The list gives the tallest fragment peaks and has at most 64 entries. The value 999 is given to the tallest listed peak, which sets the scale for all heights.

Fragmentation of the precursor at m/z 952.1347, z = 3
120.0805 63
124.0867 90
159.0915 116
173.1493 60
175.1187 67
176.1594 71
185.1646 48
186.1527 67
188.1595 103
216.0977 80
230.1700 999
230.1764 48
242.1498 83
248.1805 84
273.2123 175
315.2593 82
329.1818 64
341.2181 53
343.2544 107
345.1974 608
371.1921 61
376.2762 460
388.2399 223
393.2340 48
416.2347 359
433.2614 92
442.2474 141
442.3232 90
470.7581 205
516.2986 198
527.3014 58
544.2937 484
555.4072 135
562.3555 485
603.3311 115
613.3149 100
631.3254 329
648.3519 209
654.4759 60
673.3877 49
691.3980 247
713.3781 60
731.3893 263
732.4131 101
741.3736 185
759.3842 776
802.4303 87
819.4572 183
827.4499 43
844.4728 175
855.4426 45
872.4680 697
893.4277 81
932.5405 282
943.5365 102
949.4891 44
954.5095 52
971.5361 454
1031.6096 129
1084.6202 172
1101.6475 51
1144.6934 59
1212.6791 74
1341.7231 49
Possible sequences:
#1 (+229.16)-IVLVAEQRPDSSEEDSFQWM(+15.99)SR (confidence 90%)
PTMs: a TMT 6/10/11-plex tag on the N-terminus and oxidation on M20; Molecular formula: C120[13C]4H193N32[15N]O42S; Backbone bonds with an ion: 7 of 21; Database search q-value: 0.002; Precursor neutral mass: 2853.382 Da; Stretches of unproven order: A5-E13, E14-D15, S16-S21
Peak assignments: cleaved tag = 230.1700, b3 = 555.4072, Imm-W = 159.0915, b1 = 343.2544, b2 = 442.3232, a1 = 315.2593, y7-CH4SO = 893.4277, y1 = 175.1187, Imm-F = 120.0805, b4 = 654.4759, b15^2+ = 949.4891, b13^2+ = 827.4499

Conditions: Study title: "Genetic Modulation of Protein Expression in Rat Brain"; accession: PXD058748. The sample was sourced from Rattus norvegicus. Sample details: material: whole brain. Digestion was done with trypsin. Acquired on Orbitrap Fusion with HCD.